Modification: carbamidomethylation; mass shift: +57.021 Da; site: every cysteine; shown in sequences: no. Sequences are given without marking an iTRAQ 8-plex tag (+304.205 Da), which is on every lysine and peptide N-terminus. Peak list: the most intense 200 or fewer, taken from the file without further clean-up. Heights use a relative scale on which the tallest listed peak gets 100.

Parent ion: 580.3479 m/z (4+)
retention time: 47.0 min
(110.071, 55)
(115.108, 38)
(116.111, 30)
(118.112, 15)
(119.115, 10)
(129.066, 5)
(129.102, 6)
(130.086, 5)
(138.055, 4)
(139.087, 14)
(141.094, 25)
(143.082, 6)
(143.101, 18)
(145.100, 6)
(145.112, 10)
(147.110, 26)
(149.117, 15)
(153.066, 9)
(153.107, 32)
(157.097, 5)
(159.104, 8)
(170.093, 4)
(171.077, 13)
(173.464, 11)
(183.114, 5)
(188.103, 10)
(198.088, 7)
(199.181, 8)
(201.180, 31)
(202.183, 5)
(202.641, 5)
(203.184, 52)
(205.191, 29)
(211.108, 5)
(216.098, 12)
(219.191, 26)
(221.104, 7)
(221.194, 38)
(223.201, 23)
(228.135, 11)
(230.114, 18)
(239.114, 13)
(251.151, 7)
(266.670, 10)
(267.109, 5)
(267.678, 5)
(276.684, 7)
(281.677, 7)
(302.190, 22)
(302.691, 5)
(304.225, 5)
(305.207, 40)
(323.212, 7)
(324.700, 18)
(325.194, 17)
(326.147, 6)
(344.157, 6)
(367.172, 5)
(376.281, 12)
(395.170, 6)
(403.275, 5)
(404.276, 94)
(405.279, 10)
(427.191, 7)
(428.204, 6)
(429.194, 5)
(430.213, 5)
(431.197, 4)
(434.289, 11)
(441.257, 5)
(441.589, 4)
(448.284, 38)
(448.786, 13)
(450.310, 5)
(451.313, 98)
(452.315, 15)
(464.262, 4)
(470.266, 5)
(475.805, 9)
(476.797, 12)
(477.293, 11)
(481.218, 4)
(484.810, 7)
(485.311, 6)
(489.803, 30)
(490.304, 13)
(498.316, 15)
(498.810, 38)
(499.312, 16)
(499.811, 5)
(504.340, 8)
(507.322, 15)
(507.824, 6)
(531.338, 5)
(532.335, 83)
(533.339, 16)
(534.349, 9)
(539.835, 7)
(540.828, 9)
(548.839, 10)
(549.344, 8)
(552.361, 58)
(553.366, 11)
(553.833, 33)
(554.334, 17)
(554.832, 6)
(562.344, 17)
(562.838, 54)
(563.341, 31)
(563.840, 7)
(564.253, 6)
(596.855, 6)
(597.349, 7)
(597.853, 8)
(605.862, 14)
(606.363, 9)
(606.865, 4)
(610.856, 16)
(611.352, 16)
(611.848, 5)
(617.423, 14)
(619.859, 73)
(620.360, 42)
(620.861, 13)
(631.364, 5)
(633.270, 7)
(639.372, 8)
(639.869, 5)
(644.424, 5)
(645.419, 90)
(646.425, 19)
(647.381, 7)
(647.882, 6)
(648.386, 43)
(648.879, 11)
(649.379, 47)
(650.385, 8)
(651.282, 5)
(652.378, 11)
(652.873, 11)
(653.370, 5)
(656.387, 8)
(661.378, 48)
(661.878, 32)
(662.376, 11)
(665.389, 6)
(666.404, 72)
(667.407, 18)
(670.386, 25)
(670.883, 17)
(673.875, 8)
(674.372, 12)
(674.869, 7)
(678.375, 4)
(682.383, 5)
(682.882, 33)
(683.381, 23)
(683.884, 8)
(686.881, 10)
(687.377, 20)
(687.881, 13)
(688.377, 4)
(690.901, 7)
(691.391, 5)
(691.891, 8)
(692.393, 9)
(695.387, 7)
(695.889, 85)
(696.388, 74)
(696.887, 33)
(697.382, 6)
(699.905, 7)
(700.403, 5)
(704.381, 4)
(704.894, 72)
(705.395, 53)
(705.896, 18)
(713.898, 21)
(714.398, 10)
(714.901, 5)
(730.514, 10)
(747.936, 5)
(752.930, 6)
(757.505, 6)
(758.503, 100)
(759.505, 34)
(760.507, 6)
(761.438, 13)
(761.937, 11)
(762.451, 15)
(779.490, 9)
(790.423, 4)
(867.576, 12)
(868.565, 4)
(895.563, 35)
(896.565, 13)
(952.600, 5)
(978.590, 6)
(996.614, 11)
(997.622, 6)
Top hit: VQLLHTQNTSLINTK
Chance of being right: 99%
PTMs: only the fixed ones | Formula: C88[13C]14H176N28[15N]2O30 | Calculated monoisotopic mass: 2317.3579 Da | Mass error: +2.0 ppm | Share of listed intensity explained: 61% | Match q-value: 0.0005 | Order taken from the database: none
Labelled peaks:
110.071	imm. H
115.108	reporter
116.111	reporter
118.112	reporter
119.115	reporter
188.103	NT-28 internal
198.088	NT-18 internal
216.098	NT internal
228.135	IN internal
230.114	TQ internal
239.114	HT internal
267.678	y2-18^2
276.684	y2^2
324.700	y3-18^2
325.194	y3-17^2
344.157	TQN internal
367.172	HTQ internal
376.281	a1
404.276	b1
405.279	b1 13C
434.289	y1-17
448.284	b5^2
448.786	b5^2 13C
451.313	y1
452.315	y1 13C
489.803	b6-18^2
490.304	b6-18^2 13C
498.810	b6^2
499.312	b6^2 13C
499.811	b6^2 13C2
504.340	a2
532.335	b2
533.339	b2 13C
534.349	y2-18
540.828	y7^2
552.361	y2
553.366	y2 13C
553.833	b7-18^2
554.334	b7-18^2 13C
554.832	b7-18^2 13C2
562.838	b7^2
563.341	b7^2 13C
563.840	b7^2 13C2
597.853	y8^2
610.856	b8-18^2
611.352	b8-17^2
611.848	b8-17^2 13C
617.423	a3
619.859	b8^2
620.360	b8^2 13C
620.861	b8^2 13C2
645.419	b3
646.425	b3 13C
648.386	y3-18
649.379	y3-17
650.385	y3-17 13C
661.378	b9-18^2
661.878	b9-18^2 13C
662.376	b9-18^2 13C2
666.404	y3
667.407	y3 13C
670.386	b9^2
670.883	b9^2 13C
704.894	b10-18^2
705.395	b10-18^2 13C
705.896	b10-18^2 13C2
713.898	b10^2
714.398	b10^2 13C
714.901	b10^2 13C2
730.514	a4
758.503	b4
759.505	b4 13C
760.507	b4 13C2
761.438	b11-18^2
761.937	b11-18^2 13C
762.451	y4-17
779.490	y4
895.563	b5
896.565	b5 13C
978.590	b6-18
996.614	b6
997.622	b6 13C

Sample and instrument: The sample under study is from Sus scrofa domesticus. The sample: run type: fraction series; strain: Duroc x Landrace x Large White crossbred; material: longissimus dorsi skeletal muscle; multiplexed diets: control (1.31% lysine), lysine deficiency (0.83% lysine), lysine rescue, pooled reference; fraction: 10. Protein digestion was performed with trypsin. Instrument and fragmentation method: Orbitrap Fusion, HCD.